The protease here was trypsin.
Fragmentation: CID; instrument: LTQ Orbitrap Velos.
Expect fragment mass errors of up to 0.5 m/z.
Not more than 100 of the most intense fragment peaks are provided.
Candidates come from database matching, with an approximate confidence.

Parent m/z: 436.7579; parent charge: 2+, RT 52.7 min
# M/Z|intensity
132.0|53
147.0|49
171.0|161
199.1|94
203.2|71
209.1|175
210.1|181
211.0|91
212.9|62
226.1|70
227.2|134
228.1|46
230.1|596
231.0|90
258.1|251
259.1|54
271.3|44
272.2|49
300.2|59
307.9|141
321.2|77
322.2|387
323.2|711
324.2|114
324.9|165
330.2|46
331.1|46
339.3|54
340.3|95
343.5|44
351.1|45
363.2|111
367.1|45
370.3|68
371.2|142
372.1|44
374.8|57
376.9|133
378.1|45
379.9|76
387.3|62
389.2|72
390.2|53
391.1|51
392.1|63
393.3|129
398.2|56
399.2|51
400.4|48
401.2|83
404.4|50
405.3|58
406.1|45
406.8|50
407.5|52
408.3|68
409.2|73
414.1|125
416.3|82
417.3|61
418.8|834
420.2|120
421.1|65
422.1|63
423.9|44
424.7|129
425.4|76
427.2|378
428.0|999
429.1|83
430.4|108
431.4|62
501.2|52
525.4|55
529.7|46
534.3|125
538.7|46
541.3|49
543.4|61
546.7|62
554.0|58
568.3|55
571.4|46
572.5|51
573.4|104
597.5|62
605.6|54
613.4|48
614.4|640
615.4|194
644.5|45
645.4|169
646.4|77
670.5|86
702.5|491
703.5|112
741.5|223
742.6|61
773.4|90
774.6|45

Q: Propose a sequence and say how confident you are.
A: VAEKLEAL
P(correct): 98%
Alternatives: none found

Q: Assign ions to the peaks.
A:
- 132.0: y(1)
- 171.0: b(2)
- 203.2: y(2)
- 272.2: a(3)
- 300.2: b(3)
- 428.0: p-H2O++
- 541.3: b(5)
- 573.4: y(5)
- 670.5: b(6)
- 702.5: y(6)
- 703.5: y(6) 13C
- 741.5: b(7)
- 742.6: b(7) 13C
- 773.4: y(7)
- 774.6: y(7) 13C

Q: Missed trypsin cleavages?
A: Uncut after K4; total 1.